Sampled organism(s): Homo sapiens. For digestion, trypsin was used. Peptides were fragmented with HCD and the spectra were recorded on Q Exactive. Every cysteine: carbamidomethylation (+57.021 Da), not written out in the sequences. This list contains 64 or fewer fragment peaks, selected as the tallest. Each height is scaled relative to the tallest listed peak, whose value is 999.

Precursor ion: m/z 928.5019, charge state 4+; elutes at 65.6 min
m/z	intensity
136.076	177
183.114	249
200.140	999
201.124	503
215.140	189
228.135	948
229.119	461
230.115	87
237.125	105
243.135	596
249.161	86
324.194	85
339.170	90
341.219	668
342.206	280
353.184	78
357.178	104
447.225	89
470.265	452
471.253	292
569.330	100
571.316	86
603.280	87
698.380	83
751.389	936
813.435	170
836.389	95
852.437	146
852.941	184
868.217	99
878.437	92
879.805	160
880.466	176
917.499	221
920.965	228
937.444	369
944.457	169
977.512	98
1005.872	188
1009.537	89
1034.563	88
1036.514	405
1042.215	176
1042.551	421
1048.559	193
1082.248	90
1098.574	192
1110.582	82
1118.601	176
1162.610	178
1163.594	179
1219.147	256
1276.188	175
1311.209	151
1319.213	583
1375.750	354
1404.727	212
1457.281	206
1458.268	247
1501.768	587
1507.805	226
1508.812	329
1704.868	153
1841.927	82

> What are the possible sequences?
NLLEVQTYISILQQ(deam)IIHTTPPASIVTSGMREEK
Probability correct: 0.90
Could also be: none close

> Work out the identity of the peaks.
836.389	y7+
937.444	y8+
1036.514	y9+
1404.727	y13+
1501.768	y14+
751.389	y14++
852.437	y16++
920.965	y17++
977.512	y18++
1098.574	y20++
1162.610	y21++
1219.147	y22++
1319.213	y24++
879.805	y24+++
1375.750	y25++
917.499	y25+++
1457.281	y26++
1507.805	y27++
228.135	b2+
341.219	b3+
470.265	b4+
569.330	b5+
324.194	b3-NH3+
200.140	a2+
183.114	int. IS-H2O
201.124	int. IS
215.140	int. LE-CO
229.119	int. EV
230.115	int. QT
243.135	int. LE
339.170	int. EVQ-H2O
342.206	int. LEV
353.184	int. PPAS
357.178	int. EVQ
136.076	imm. Y
852.941	y16++ isotope

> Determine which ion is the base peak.
The ion a2+ gives the peak at m/z 200.140; it corresponds to the first 2 residues (NL), charge 1+, minus CO.

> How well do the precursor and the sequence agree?
theoretical_mz=928.4973; error=+5.0 ppm.

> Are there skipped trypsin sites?
Number missed: 1, directly after R30.